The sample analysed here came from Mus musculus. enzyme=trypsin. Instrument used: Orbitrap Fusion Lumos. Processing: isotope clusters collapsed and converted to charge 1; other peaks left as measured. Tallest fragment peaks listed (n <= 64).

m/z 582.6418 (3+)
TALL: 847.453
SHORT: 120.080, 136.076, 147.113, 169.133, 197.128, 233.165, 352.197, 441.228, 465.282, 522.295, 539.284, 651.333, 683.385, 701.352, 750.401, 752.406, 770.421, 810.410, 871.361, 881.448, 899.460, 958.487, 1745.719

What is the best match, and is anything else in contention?
TLHIFASEPVEEFVK (prob. 99%)

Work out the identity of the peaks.
120.080 imm. F, 147.113 y1, 197.128 y3^2+, 352.197 b3, 441.228 b8-18^2+, 465.282 b4, 522.295 y4, 539.284 b10-18^2+, 651.333 y5, 683.385 b6, 701.352 internal-PVEEFV, 750.401 y6, 752.406 b7-18, 770.421 b7, 847.453 y7, 881.448 b8-18, 899.460 b8, 958.487 y8-18

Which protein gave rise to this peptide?
Integrin alpha-L (Itgal, P24063), residues 296 to 310.

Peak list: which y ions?
y1, y3, y4, y5, y6 and y7.